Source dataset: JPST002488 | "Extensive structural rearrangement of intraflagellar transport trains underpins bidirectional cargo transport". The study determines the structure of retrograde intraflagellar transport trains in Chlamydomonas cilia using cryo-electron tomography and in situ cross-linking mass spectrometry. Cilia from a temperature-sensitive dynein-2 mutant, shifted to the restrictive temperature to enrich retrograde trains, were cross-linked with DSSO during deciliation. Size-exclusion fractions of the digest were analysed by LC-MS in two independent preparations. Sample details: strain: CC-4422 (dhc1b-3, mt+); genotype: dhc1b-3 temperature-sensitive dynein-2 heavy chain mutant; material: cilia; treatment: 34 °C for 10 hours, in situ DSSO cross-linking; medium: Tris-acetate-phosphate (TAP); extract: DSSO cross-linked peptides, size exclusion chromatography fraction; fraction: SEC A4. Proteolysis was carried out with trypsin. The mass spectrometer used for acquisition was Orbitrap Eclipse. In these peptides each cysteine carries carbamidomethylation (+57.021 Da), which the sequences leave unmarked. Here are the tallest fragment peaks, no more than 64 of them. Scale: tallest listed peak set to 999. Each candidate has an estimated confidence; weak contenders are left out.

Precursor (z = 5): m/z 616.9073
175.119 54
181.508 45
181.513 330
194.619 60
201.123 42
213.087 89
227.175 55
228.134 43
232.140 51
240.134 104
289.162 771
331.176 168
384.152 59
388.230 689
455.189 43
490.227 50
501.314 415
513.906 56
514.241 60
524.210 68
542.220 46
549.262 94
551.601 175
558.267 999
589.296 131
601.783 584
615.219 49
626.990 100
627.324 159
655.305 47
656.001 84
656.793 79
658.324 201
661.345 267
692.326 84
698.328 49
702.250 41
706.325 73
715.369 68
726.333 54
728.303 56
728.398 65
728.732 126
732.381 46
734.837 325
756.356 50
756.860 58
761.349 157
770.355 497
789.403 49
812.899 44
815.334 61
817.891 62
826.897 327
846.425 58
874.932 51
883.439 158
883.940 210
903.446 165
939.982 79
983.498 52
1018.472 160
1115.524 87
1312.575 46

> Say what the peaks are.
y1 +R 175.119 | y2 +G 232.140 | y3 +G 289.162 | y4 +V 388.230 | y4^2 194.619 | y5 +L 501.314 | y6 +C 661.345 | y6^2 331.176 | y7 +A 732.381 | y8 +G 789.403 | y9 +G 846.425 | y10 +G 903.446 | y11 +D 1018.472 | y12 +P 1115.524 | y12^2 558.267 | y13^2 +S 601.783 | y14^2 +L 658.324 | b13 1312.575 | b13^2 656.793 | b14^2 +V 706.325 | b15^2 +G 734.837 | b16^2 +A 770.355 | b17^2 +L 826.897 | b18^2 +L 883.439 | b19^2 +L 939.982 | b20^2 +S 983.498 | y12-H2O^2 549.262 | b3-H2O 240.134 | b16-H2O^2 761.349 | b17-H2O^2 817.891 | b18-NH3^2 874.932 | internal-LS 201.123 | internal-PD 213.087 | internal-LL 227.175 | internal-VQ 228.134 | internal-PDGGG 384.152 | internal-PDGGGA 455.189 | b18^2 13C 883.940

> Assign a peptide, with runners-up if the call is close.
ASVQMTHPVCSGGVGALLLSPDGGGACLVGGR
Assignment confidence: 99%

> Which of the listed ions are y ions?
y1, y2, y3, y4, y5, y6, y7, y8, y9, y10, y11, y12, y13 and y14.